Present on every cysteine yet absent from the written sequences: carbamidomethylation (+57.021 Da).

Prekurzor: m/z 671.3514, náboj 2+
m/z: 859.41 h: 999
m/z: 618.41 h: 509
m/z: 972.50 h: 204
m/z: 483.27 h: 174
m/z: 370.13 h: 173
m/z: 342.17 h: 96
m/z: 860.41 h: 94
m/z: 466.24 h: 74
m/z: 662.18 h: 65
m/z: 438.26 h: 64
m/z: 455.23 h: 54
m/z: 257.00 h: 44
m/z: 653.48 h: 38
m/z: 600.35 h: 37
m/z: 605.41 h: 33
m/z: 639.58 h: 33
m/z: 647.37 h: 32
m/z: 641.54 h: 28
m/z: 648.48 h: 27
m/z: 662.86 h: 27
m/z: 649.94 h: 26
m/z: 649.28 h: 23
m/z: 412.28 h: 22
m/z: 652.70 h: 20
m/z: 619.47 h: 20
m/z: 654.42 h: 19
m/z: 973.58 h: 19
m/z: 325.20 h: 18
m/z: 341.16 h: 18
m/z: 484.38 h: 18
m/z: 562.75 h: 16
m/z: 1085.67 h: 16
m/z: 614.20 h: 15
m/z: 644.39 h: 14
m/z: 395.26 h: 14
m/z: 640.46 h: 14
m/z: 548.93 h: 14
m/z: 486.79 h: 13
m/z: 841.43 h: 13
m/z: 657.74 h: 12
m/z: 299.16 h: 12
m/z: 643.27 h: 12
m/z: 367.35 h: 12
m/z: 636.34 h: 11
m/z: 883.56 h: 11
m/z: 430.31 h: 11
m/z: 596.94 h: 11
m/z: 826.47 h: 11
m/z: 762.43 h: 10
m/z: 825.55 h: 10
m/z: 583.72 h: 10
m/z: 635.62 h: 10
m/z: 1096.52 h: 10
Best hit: AANIIPDYTHAR [99%]
Modifications: none | Chemical formula: C59H92N18O18 | Error: +3.4 ppm | Matched intensity: 59% | Bonds covered: 5 of 11 | Source protein: Peptidase M20 domain-containing protein 2 (NWMN_2037, A0A0H3KI11) | Protein positions: 228-239 | Organism: Staphylococcus aureus | Measured neutral mass: 1340.688 Da
Fragment ions:
m/z: 859.41 h: 999 id: y7
m/z: 618.41 h: 509 id: none
m/z: 972.50 h: 204 id: y8
m/z: 483.27 h: 174 id: b5
m/z: 370.13 h: 173 id: b4
m/z: 342.17 h: 96 id: a4
m/z: 860.41 h: 94 id: y7 isotope
m/z: 466.24 h: 74 id: none
m/z: 662.18 h: 65 id: none
m/z: 438.26 h: 64 id: none
m/z: 455.23 h: 54 id: a5
m/z: 257.00 h: 44 id: b3
m/z: 653.48 h: 38 id: none
m/z: 600.35 h: 37 id: y10 2+
m/z: 605.41 h: 33 id: none
m/z: 639.58 h: 33 id: none
m/z: 647.37 h: 32 id: y5
m/z: 641.54 h: 28 id: none
m/z: 648.48 h: 27 id: none
m/z: 662.86 h: 27 id: none
m/z: 649.94 h: 26 id: none
m/z: 649.28 h: 23 id: none
m/z: 412.28 h: 22 id: none
m/z: 652.70 h: 20 id: none
m/z: 619.47 h: 20 id: none
m/z: 654.42 h: 19 id: none
m/z: 973.58 h: 19 id: y8 isotope
m/z: 325.20 h: 18 id: none
m/z: 341.16 h: 18 id: none
m/z: 484.38 h: 18 id: none
m/z: 562.75 h: 16 id: none
m/z: 1085.67 h: 16 id: none
m/z: 614.20 h: 15 id: none
m/z: 644.39 h: 14 id: none
m/z: 395.26 h: 14 id: none
m/z: 640.46 h: 14 id: none
m/z: 548.93 h: 14 id: none
m/z: 486.79 h: 13 id: none
m/z: 841.43 h: 13 id: none
m/z: 657.74 h: 12 id: none
m/z: 299.16 h: 12 id: none
m/z: 643.27 h: 12 id: none
m/z: 367.35 h: 12 id: none
m/z: 636.34 h: 11 id: none
m/z: 883.56 h: 11 id: none
m/z: 430.31 h: 11 id: none
m/z: 596.94 h: 11 id: none
m/z: 826.47 h: 11 id: none
m/z: 762.43 h: 10 id: none
m/z: 825.55 h: 10 id: none
m/z: 583.72 h: 10 id: none
m/z: 635.62 h: 10 id: none
m/z: 1096.52 h: 10 id: none

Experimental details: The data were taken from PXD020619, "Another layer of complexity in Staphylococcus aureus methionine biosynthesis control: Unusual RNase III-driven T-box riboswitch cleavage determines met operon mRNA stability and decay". This one is from Staphylococcus aureus subsp. aureus str. Newman. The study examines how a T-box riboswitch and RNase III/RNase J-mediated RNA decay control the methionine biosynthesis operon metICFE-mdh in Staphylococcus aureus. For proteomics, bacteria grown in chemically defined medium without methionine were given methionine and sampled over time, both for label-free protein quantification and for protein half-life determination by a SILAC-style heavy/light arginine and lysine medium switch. Sample details: strain: Newman; material: cells; medium: chemically defined medium without methionine; treatment: methionine addition after methionine deprivation; dose: 10 mM methionine; time: 240 min after methionine addition; method: Orbitrap Elite, label-free. Proteins were digested with trypsin. The experiment used CID for fragmentation. Fragment m/z values are accurate only to about 0.5.